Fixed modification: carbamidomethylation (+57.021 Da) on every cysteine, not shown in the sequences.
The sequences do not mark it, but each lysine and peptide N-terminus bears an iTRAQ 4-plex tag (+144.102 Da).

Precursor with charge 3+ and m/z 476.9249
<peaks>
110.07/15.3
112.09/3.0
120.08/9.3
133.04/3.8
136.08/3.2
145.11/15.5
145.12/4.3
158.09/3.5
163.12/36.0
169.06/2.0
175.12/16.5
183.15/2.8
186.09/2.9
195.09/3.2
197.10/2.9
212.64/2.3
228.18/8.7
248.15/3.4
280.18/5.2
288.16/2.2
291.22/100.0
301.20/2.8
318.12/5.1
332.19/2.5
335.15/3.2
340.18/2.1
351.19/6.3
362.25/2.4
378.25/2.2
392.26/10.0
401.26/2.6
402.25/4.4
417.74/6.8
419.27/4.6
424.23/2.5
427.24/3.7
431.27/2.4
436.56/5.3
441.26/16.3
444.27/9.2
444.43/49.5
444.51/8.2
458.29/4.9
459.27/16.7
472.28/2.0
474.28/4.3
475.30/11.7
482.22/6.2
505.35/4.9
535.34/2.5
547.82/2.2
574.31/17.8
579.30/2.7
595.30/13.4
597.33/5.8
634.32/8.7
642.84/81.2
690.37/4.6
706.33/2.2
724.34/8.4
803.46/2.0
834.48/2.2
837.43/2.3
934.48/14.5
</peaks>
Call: HGRPLELFCR, probability 99%
Calculated monoisotopic mass: 1427.7578 Da
Matched intensity: 26%
Bond coverage: 8 of 9
Precursor neutral mass: 1427.753 Da
Order taken from the database: G2-R3
Peaks accounted for: 110.07: imm H, 112.09: imm R-NH3, 120.08: imm F, 133.04: imm C(cam), 145.11: whole tag, 158.09: y1-NH3, 175.12: y1, 248.15: b3++, 288.16: b4-NH3++, 318.12: y2-NH3, 335.15: y2, 340.18: PLE internal, 417.74: b6++, 474.28: b7++, 482.22: y3, 547.82: b8++, 574.31: y9++, 595.30: y4, 706.33: y5-H2O, 724.34: y5, 834.48: b6, 837.43: y6, 934.48: y7

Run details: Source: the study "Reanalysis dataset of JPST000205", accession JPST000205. Derived from Homo sapiens. Peptides were generated by digestion with trypsin. Spectra from LTQ Orbitrap Velos.